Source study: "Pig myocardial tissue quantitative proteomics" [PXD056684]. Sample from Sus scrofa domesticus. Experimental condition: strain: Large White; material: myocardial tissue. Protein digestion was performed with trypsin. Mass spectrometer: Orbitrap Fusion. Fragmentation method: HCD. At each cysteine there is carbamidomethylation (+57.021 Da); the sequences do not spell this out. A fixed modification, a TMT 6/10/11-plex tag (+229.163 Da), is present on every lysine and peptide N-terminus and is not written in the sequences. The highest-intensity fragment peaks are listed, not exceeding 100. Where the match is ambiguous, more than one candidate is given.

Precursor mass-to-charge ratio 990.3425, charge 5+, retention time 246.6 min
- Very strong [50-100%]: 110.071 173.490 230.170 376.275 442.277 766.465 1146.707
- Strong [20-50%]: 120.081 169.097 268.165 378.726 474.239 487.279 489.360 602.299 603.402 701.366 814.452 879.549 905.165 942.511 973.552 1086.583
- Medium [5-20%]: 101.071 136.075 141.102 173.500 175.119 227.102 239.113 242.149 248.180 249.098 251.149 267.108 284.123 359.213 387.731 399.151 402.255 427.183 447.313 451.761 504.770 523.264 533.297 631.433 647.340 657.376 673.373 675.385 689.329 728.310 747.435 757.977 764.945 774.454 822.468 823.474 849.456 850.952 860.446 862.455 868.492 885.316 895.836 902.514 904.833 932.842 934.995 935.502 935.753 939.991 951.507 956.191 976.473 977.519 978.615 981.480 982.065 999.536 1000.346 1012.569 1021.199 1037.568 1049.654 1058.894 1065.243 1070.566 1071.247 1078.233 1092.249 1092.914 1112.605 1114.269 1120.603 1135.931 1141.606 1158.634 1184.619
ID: EDQVLQQNPPKFDKIEDM(ox)AMLTFLHEPAVLYNLK
Reliability: 50%
Other contenders: EDQVLQQNPPKFDKIEDMAM(ox)LTFLHEPAVLYNLK - 45%
Assigned peaks under the best match:
110.071,H immonium
376.275,y1
230.170,whole tag
766.465,y4
1146.707,y8
701.366,b4
879.549,y5
603.402,y3
905.165,b17³⁺ M+1
120.081,F immonium
814.452,b5
474.239,b2
268.165,int. PAV
489.360,y2
169.097,int. PA
942.511,b6
602.299,b3
1184.619,b8
904.833,b17³⁺
267.108,int. HE
1021.199,b20³⁺
141.102,int. PA-CO
978.615,y6
136.075,Y immonium
227.102,int. EP
977.519,b19³⁺
1070.566,b7
249.098,int. HE-H2O
823.474,b15³⁺
1058.894,b21³⁺
673.373,a4
239.113,int. HE-CO
1141.606,b23³⁺
868.492,b11²⁺
999.536,b13²⁺
1049.654,y7
101.071,Q immonium
251.149,int. LH
242.149,int. LQ
359.213,b1